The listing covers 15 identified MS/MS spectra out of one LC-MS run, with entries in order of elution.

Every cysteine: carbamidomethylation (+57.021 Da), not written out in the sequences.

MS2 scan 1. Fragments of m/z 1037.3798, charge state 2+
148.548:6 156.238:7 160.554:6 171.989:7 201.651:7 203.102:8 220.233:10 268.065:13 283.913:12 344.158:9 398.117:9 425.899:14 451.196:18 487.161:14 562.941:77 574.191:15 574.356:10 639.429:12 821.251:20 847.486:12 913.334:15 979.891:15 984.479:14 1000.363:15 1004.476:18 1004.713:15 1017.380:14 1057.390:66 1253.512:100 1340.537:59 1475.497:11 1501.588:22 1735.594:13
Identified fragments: y4 = 451.20; b4 = 487.16; b5 = 574.19; b7 = 821.25; y8 = 913.33; y9 = 1000.36; b9 = 1017.38; y10 = 1057.39; y12 = 1253.51; y13 = 1340.54
Putative IDs:
- DPNCSCSPVGSCACAGSCK, probability 90%

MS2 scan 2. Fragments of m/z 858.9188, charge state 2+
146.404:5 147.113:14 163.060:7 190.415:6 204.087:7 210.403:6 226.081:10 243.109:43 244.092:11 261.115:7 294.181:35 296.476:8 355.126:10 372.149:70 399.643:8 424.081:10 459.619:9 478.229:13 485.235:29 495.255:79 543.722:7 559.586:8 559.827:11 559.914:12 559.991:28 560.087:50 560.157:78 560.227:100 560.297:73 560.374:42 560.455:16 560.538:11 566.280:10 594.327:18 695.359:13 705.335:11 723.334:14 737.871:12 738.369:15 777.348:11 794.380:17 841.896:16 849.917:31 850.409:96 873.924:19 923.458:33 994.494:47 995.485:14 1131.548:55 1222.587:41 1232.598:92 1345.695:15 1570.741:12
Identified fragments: y1 = 147.11; b2-17 = 226.08; b2 = 243.11; y2 = 294.18; b3-17 = 355.13; b3 = 372.15; y4-17 = 478.23; b4 = 485.24; y4 = 495.26; y10^2 = 566.28; y5 = 594.33; b6-18 = 705.34; b6 = 723.33; y13^2 = 737.87; y13^2 iso1 = 738.37; b7-17 = 777.35; b7 = 794.38; p-18^2 = 849.92; p-17^2 = 850.41; y8 = 923.46; y9 = 994.49; y10 = 1131.55; b11 = 1222.59; y11 = 1232.60; y12 = 1345.70; b14 = 1570.74
Putative IDs:
- NQQ[+0.9840]ITHANNTVSNFK, probability 95%

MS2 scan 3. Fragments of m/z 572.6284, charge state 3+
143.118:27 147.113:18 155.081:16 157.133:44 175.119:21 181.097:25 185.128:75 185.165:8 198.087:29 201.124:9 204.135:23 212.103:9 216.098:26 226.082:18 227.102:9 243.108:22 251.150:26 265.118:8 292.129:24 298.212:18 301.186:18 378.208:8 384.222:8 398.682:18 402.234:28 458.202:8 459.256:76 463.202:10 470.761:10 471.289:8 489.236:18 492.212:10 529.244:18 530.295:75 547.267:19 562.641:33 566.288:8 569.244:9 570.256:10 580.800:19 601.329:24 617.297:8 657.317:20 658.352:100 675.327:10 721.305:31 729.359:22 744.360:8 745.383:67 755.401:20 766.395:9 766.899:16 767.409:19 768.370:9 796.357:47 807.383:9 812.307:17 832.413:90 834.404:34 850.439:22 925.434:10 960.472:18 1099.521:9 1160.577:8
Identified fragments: y1 = 147.11; int. GP = 155.08; a2 = 157.13; b2 = 185.13; int. SQ-18 = 198.09; int. LS = 201.12; y2 = 204.14; int. SQ = 216.10; int. QN = 243.11; b3 = 298.21; y4-18 = 384.22; y4 = 402.23; int. SQNQ = 458.20; y5 = 459.26; y6 = 530.30; p-18^3 = 566.29; y7 = 601.33; y8 = 658.35; y9 = 745.38; b7 = 755.40; y10 = 832.41; y11 = 960.47
Putative IDs:
- LALSQNQQSSGAAGPTGK selected as M+1, probability 90%

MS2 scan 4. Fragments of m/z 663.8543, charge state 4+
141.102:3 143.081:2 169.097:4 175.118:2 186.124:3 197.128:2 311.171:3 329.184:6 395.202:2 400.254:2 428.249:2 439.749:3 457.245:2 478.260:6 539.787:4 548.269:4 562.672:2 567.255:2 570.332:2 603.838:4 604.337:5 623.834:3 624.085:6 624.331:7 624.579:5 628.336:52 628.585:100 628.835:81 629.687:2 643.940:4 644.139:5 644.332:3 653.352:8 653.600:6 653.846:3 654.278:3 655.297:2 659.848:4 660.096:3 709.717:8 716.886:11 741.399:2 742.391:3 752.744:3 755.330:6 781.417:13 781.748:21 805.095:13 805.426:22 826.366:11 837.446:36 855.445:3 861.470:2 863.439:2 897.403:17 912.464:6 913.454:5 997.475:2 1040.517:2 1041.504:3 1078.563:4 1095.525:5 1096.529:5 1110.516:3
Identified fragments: b1 = 143.08; y1 = 175.12; b3 = 311.17; y7^2 = 439.75; y12^3 = 478.26; y10^2 = 603.84; y10^2 iso1 = 604.34; y22^4 = 628.34; y22^4 iso1 = 628.59; y22^4 iso2 = 628.84; y11-17^2 = 659.85; y18^3 = 709.72; y12^2 = 716.89; y20^3 = 781.42; y20^3 iso1 = 781.75; y21^3 = 805.10; y21^3 iso1 = 805.43; y22^3 = 837.45; y7-17 = 861.47; b19-17^2 = 1040.52
Putative IDs:
- [+43.0058]-VPASQPRPESKPESQIPPQRPQR, probability 90%

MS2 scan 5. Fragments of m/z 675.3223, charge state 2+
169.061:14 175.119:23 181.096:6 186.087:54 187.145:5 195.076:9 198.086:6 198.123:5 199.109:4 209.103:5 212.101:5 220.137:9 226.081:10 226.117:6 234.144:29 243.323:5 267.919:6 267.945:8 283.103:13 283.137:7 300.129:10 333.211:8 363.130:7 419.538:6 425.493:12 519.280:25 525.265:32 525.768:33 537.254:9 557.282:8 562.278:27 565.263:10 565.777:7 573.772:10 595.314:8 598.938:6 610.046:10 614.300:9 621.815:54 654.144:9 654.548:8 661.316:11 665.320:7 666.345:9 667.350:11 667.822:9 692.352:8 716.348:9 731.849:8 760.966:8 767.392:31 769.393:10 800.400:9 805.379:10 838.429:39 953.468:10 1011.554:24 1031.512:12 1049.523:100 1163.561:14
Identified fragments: b2-17 = 169.06; b2 = 186.09; int. NP = 212.10; y2 = 234.14; b3-17 = 283.10; int. PNA = 283.14; b3 = 300.13; y3 = 333.21; y5 = 519.28; y10^2 = 525.27; y10^2 iso1 = 525.77; y11-17^2 = 573.77; y6 = 666.35; y6 iso1 = 667.35; y7 = 767.39; y8 = 838.43; y10-18 = 1031.51; y10 = 1049.52; y11 = 1163.56
Putative IDs:
- GQNPNATFGEVSK selected as M+1, probability 90%

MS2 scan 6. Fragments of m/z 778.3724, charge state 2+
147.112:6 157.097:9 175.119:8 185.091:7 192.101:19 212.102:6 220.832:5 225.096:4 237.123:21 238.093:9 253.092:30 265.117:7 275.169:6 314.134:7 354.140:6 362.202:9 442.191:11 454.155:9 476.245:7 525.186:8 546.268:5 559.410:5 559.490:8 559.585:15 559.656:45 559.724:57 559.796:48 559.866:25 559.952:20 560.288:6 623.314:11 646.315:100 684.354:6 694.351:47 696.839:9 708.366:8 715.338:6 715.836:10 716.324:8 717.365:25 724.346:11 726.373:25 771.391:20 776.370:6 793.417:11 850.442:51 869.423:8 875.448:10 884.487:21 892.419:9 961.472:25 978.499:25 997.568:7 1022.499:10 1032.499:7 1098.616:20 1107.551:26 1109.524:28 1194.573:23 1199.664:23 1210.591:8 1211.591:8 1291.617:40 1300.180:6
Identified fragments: y1 = 147.11; a2 = 237.12; b2 = 265.12; y3 = 275.17; int. PSQ[+0.9840] = 314.13; y4 = 362.20; int. PSQ[+0.9840]Q = 442.19; y5 = 476.25; y6 = 623.31; y13^2 = 646.32; y7 = 694.35; y14^2 = 696.84; y8 = 793.42; y9 = 850.44; y10-17 = 961.47; y10 = 978.50; y12 = 1194.57; y13 = 1291.62
Putative IDs:
- YTPSQ[+0.9840]QGVAFNSGAK, probability 99%

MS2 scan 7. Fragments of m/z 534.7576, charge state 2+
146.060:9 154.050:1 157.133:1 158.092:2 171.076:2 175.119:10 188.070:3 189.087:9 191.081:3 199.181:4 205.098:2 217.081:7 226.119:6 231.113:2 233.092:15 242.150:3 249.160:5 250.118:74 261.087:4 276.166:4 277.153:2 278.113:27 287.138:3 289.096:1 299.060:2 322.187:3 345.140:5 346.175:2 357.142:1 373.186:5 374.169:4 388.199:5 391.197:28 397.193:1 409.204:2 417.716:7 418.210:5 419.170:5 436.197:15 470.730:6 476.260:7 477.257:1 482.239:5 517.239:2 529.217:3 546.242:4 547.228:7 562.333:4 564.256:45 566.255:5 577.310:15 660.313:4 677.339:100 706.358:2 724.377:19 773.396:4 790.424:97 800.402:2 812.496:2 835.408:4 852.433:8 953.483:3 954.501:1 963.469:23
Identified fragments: y1-17 = 158.09; y1 = 175.12; int. LQ = 242.15; int. YL-28 = 249.16; a2 = 250.12; b2-17 = 261.09; y2 = 276.17; int. YL = 277.15; b2 = 278.11; int. QC = 289.10; b3-18 = 373.19; b3-17 = 374.17; b3 = 391.20; y3-17 = 419.17; y3 = 436.20; y4-18 = 546.24; y4-17 = 547.23; y4 = 564.26; y5-17 = 660.31; y5 = 677.34; y6-17 = 773.40; y6 = 790.42; y7 = 953.48
Putative IDs:
- NYLLQCTR selected as M+1, probability 90%

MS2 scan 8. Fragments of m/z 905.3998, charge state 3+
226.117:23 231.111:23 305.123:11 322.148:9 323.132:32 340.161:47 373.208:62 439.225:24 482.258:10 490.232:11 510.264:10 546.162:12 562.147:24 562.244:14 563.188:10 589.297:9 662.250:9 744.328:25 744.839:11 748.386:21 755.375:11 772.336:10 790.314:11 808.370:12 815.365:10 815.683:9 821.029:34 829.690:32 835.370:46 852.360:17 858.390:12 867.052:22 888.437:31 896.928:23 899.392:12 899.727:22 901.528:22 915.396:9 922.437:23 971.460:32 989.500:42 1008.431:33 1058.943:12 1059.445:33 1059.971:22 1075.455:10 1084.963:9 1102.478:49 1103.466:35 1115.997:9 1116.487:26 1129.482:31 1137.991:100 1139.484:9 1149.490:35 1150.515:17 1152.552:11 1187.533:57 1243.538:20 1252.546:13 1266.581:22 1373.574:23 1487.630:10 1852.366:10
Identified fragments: b3-18 = 322.15; b3-17 = 323.13; b3 = 340.16; b4 = 439.23; y4 = 490.23; b5 = 510.26; y5 = 589.30; y13^2 = 744.33; y15^2 = 858.39; y23^3 = 867.05; p-17^3 = 899.39; p-17^3 iso1 = 899.73; y16^2 = 915.40; y17^2 = 1008.43; y18^2 = 1058.94; y18^2 iso1 = 1059.45; y19^2 = 1102.48; b20-18^2 = 1103.47; y20-17^2 = 1129.48; y20^2 = 1137.99; y10 = 1149.49; y21^2 = 1187.53; y12 = 1373.57; y13 = 1487.63
Putative IDs:
- NPQVASTWNEVNSHSNAQCVSNNR selected as M+1, probability 90%

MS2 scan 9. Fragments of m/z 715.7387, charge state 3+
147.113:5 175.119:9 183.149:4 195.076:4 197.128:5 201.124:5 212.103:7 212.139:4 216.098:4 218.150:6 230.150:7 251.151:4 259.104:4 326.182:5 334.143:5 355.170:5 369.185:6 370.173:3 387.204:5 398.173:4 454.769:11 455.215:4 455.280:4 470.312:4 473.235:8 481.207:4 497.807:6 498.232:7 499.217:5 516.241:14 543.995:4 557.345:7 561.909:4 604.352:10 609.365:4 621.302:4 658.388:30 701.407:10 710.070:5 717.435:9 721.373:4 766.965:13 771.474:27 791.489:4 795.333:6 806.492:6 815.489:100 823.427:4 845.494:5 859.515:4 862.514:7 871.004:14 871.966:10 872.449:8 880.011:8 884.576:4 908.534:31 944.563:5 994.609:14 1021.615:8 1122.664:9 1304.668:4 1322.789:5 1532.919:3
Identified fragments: y1 = 175.12; int. PV = 197.13; int. LS = 201.12; int. TK-18 = 212.14; int. TK = 230.15; int. IH = 251.15; b2 = 259.10; b3-18 = 369.19; b3-17 = 370.17; b3 = 387.20; y8^2 = 454.77; y4 = 470.31; b4-18 = 498.23; b4-17 = 499.22; b4 = 516.24; y5 = 557.35; int. PPLSLT = 609.37; y6 = 658.39; p-17^3 = 710.07; y14^2 = 766.97; y7 = 771.47; y15-18^2 = 806.49; y15^2 = 815.49; b7 = 823.43; y16-18^2 = 871.00; y16^2 = 880.01; y8 = 908.53; y9 = 1021.62; y10 = 1122.66; y12 = 1322.79; y14 = 1532.92
Putative IDs:
- [+43.0058]-NTKEPPLSLTIHLTSPVVR, probability 99%

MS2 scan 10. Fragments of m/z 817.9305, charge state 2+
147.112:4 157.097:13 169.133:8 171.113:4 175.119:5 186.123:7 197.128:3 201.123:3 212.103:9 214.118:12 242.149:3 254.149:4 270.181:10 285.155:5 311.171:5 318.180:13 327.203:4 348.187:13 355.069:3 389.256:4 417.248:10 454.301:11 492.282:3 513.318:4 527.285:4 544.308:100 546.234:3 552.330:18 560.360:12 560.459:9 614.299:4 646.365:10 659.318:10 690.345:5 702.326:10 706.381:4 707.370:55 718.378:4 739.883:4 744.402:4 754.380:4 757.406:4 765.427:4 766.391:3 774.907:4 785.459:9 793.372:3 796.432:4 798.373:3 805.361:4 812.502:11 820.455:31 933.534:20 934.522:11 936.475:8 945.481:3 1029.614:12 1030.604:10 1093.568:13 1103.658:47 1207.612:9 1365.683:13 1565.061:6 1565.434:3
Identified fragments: y1 = 147.11; b1 = 157.10; int. PV-28 = 169.13; int. IG = 171.11; int. VN-28 = 186.12; int. PV = 197.13; int. VN = 214.12; b2 = 270.18; int. PVN = 311.17; b3 = 327.20; y3 = 348.19; y5-17 = 527.29; y5 = 544.31; y6-17 = 690.35; b6 = 702.33; y6 = 707.37; y13^2 = 739.88; b7-17 = 798.37; y7 = 820.46; y8 = 933.53; y9 = 1093.57; y10 = 1207.61; y12 = 1365.68
Putative IDs:
- [+43.0058]-LIGTNCIIYPVNSK, probability 99%

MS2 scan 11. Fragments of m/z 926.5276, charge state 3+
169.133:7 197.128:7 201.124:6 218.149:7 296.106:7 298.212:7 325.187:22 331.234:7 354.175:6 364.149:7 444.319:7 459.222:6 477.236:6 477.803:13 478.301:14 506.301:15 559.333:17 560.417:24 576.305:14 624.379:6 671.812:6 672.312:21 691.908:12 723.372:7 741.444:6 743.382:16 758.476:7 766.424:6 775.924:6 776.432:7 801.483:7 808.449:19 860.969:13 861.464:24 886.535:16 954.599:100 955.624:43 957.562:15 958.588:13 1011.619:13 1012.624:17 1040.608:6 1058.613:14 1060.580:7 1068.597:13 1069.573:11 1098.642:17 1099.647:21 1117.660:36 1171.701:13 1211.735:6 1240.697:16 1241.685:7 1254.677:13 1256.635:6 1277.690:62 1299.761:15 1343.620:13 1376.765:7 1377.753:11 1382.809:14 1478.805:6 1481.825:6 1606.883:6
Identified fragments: int. PV-28 = 169.13; int. PV = 197.13; y2-17 = 201.12; y2 = 218.15; int. IIA = 298.21; int. PVQ = 325.19; y3 = 331.23; y4 = 444.32; y9^2 = 477.80; a4 = 478.30; b4 = 506.30; y10^2 = 559.33; b14-18^2 = 691.91; y7-17 = 741.44; y7 = 758.48; y14-17^2 = 766.42; b8 = 886.54; y9 = 954.60; b9 = 957.56; b10-18 = 1040.61; b10 = 1058.61; y10-18 = 1099.65; y10 = 1117.66; b11 = 1171.70; y11 = 1277.69; b13 = 1299.76; y12 = 1376.77; b14-18 = 1382.81
Putative IDs:
- KITYPLGLATLGATVCYPVQSVIIAK selected as M+1, probability 90%

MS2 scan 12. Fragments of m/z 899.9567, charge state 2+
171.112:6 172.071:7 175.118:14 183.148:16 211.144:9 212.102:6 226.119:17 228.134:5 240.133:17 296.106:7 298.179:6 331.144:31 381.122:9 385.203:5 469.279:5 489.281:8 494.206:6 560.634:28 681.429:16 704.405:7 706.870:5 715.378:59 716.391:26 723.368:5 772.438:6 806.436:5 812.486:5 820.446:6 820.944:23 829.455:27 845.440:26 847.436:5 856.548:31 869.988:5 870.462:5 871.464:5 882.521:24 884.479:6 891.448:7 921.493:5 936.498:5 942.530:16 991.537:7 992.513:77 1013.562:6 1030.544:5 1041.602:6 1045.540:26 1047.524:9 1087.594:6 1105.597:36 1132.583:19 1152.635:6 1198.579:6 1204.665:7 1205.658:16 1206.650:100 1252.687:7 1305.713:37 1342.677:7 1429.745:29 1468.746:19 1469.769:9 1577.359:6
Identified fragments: b2 = 171.11; y1 = 175.12; b3 = 331.14; int. GCY = 381.12; y4 = 489.28; b4 = 494.21; y7 = 845.44; p-17^2 = 891.45; y8 = 992.51; y9-18 = 1087.59; y9 = 1105.60; y10 = 1206.65; y11 = 1305.71
Putative IDs:
- IGCYVTIFQ[+0.9840]NISNLR, probability 85%

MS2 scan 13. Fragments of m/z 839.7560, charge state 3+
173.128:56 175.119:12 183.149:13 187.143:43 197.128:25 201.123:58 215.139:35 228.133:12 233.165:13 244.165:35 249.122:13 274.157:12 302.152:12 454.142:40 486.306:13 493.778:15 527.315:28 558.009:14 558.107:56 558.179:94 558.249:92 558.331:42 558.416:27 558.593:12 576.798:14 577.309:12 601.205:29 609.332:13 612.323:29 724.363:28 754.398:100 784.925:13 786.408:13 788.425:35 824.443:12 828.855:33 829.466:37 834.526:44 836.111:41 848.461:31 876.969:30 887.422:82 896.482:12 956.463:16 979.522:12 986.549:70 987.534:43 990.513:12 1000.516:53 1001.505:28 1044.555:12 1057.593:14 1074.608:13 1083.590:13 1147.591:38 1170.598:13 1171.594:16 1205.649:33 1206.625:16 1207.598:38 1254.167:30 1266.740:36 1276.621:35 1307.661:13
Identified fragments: y2 = 244.17; b4 = 527.32; b11-18^2 = 576.80; y5 = 609.33; b12-18^2 = 612.32; y6 = 724.36; y7 = 887.42; b9 = 956.46; y8 = 1000.52; y9 = 1147.59; b11 = 1170.60; b11 iso1 = 1171.59; y10 = 1276.62
Putative IDs:
- [+43.0058]-KIEIGDGAELTAEFLYDEVHPK, probability 90%

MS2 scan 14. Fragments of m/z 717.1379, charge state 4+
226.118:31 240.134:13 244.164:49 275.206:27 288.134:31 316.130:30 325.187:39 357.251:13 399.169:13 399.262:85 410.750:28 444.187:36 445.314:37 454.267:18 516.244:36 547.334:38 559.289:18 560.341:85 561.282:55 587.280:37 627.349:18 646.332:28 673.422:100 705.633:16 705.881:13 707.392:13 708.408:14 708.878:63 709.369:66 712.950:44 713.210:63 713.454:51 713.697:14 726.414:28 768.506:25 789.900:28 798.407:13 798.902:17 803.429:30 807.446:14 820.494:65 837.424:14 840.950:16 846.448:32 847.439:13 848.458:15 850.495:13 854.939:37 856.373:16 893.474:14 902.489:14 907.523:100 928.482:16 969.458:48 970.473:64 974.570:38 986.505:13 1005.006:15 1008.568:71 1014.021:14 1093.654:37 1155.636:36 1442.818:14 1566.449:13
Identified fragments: y2 = 275.21; int. PQV = 325.19; y7^2 = 410.75; y4 = 445.31; y8^2 = 454.27; y5 = 560.34; y6 = 673.42; y22^3 = 807.45; y7 = 820.49; b15-17^2 = 847.44; y8 = 907.52; y9 = 1008.57; y10 = 1155.64
Putative IDs:
- [+42.0106]-QFQFGHALKPQVSSIFTSFLDGLKK, probability 90%

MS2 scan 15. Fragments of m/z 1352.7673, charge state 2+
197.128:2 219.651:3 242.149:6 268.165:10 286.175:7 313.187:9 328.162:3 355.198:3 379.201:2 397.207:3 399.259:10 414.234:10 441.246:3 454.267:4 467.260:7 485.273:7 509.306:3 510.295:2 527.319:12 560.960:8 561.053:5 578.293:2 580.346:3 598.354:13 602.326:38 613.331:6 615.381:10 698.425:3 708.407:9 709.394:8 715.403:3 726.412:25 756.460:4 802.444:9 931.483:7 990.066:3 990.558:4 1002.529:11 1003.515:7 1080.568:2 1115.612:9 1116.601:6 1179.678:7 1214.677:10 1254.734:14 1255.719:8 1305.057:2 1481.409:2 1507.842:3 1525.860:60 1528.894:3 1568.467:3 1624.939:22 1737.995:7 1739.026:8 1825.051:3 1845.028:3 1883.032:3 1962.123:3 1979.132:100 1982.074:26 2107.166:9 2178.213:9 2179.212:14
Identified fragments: b2-18 = 197.13; int. LQ = 242.15; b3-18 = 268.17; b3 = 286.18; int. ALQ = 313.19; int. QAQ = 328.16; int. PGSI = 355.20; b4 = 399.26; int. TALQ = 414.23; int. LQAQ = 441.25; int. PGSIV = 454.27; b5-18 = 509.31; b5-17 = 510.30; b5 = 527.32; b6-18 = 580.35; b6 = 598.35; y6 = 602.33; b7-18 = 708.41; b7-17 = 709.39; y7 = 715.40; b7 = 726.41; y8 = 802.44; y9 = 931.48; y20^2 = 990.07; y10 = 1002.53; y11 = 1115.61; b12 = 1179.68; y12 = 1214.68; y15-18 = 1507.84; y15 = 1525.86; y16 = 1624.94; y17 = 1738.00; y18 = 1825.05; y20-17 = 1962.12; y20 = 1979.13; y21 = 2107.17; y22 = 2178.21; y22 iso1 = 2179.21
Putative IDs:
- LTALQAQPGSIVPTLVLAESLPGATTR, probability 99%

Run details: The origin of the sample is Homo sapiens. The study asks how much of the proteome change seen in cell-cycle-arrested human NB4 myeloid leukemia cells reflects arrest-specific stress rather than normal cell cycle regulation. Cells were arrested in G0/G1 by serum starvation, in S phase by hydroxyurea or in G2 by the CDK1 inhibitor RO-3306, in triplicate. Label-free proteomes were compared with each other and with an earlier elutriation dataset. Sample conditions: strain: NB4; material: cells; medium: RPMI-1640; method: label-free nanoLC-MS/MS, Q Exactive, Top10 HCD. Proteolytic enzyme: trypsin. Fragment ions were generated by HCD.